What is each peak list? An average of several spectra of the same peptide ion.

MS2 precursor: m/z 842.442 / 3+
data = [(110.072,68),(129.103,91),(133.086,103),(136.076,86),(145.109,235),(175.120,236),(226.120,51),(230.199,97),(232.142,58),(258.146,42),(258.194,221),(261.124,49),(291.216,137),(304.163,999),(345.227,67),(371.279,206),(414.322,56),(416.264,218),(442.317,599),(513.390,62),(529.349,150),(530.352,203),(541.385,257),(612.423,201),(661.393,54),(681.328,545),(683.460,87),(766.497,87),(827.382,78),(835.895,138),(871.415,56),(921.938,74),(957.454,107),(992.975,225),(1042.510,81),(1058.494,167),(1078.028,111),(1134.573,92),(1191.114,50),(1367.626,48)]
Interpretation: [+144.1021]-LLAVAATAPPDAPNREEVFDER
Certainty: 0.99
Chemical formula: C108[13C]3H177N30[15N]O36; Share of listed intensity explained: 75%; Bond coverage: 11 of 21; Order not shown by the fragments: P9-D11, A12-D20
Annotated peaks: {"y(1)": 175.120, "y(2)": 304.163, "y(11)^2": 681.328, "y(14)^2": 835.895, "y(15)^2": 871.415, "y(16)^2": 921.938, "y(17)^2": 957.454, "y(18)^2": 992.975, "y(19)^2": 1042.510, "y(20)^2": 1078.028, "y(21)^2": 1134.573, "b(1)": 258.194, "b(2)": 371.279, "b(3)": 442.317, "b(4)": 541.385, "b(5)": 612.423, "b(6)": 683.460, "y(14)-NH3^2": 827.382, "b(7)-H2O": 766.497, "a(1)": 230.199, "a(3)": 414.322, "a(4)": 513.390, "cleaved tag": 145.109}

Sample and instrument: Organism of origin: Plasmodium falciparum. The method of fragmentation was HCD.